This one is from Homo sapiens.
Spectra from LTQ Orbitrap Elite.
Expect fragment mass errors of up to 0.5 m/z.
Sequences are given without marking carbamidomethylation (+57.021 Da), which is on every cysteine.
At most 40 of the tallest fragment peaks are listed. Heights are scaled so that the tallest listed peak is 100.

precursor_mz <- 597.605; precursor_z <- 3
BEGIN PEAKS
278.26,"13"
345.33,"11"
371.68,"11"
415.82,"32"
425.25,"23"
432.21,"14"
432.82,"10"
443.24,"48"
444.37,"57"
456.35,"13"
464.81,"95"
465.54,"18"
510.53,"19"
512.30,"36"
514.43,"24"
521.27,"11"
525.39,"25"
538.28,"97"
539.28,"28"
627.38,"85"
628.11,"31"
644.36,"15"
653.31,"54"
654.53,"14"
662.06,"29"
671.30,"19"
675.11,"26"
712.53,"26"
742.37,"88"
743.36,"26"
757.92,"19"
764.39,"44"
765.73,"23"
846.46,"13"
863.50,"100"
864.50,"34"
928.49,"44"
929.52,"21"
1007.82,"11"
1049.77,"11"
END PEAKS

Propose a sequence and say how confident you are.
  YNFIPEVWAEVS(+79.97)EK | firm

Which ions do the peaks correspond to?
b2+ at 278.26, y3-H3PO4+ at 345.33, y6++ at 371.68, y7-H3PO4++ at 415.82, b3+ at 425.25, b7++ at 432.21, y3+ at 443.24, y4-H3PO4+ at 444.37, y7++ at 464.81, y8-H3PO4++ at 465.54, y8++ at 514.43, b4-NH3+ at 521.27, b8++ at 525.39, b4+ at 538.28, b4+ isotope at 539.28, y10++ at 627.38, y6-H3PO4+ at 644.36, y5-H2O+ at 653.31, y5+ at 671.30, b11++ or y11-H2O++ at 675.11, y6+ at 742.37, y6+ isotope at 743.36, b6+ at 764.39, y13-H3PO4++ at 765.73, b7-NH3+ at 846.46, b7+ at 863.50, b7+ isotope at 864.50, y7+ at 928.49